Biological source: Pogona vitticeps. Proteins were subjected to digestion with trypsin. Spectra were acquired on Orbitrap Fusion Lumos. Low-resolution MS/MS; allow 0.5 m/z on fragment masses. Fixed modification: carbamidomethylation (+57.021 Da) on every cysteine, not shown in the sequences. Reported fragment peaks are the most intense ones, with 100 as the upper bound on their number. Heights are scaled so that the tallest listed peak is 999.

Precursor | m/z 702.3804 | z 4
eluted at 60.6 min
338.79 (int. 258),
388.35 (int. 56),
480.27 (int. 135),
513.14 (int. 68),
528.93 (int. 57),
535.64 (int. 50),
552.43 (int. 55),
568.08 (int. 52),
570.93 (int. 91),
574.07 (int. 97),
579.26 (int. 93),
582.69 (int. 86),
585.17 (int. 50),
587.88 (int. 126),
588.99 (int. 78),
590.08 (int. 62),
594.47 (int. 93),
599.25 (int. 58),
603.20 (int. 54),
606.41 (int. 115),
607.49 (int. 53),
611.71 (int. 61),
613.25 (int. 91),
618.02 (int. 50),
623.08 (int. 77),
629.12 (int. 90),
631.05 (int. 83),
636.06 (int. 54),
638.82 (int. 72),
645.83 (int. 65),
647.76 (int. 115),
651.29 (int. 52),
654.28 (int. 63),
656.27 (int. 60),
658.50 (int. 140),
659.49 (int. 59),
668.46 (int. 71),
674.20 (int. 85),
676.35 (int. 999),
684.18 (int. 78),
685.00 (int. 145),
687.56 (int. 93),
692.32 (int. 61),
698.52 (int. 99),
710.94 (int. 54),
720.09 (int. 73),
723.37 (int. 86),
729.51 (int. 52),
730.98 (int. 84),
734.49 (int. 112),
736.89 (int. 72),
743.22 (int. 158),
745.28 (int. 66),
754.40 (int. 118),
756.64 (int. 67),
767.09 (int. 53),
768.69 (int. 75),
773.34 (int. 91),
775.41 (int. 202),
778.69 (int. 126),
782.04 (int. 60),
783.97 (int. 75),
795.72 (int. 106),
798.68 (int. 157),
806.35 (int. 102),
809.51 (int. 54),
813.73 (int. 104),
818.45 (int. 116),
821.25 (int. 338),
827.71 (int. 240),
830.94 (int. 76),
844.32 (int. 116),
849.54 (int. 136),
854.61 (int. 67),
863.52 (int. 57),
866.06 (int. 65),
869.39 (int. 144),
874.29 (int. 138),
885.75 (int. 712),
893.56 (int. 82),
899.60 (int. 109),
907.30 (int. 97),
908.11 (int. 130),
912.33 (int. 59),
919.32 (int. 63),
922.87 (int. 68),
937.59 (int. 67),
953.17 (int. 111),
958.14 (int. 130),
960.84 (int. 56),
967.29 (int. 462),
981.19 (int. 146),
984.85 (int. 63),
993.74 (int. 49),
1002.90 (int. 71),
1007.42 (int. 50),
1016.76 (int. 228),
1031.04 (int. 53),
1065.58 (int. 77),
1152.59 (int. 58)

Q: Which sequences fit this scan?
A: AKQSLLLEEKENTAVDYVVPVFTGR, probability 99%

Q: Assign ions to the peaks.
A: 676.35 -> y6+; 885.75 -> b16++; 967.29 -> b17++; 821.25 -> y22-H2O+++; 338.79 -> y6++; 1016.76 -> b18++; 775.41 -> y7+; 480.27 -> y4+; 958.14 -> b17-H2O++; 778.69 -> b14++; 754.40 -> b7+; 579.26 -> y5+; 570.93 -> b10++; 692.32 -> b12++; 1152.59 -> y10+

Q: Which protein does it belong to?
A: Myomesin-1 isoform X1 (MYOM1, A0ABM5GB75), residues 138 to 162.

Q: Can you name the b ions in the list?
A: b7, b10, b12, b14, b16, b17 and b18.

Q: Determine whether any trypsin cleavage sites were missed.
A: 2, located after K2 and K10.

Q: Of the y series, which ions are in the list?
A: y4, y5, y6, y7 and y10.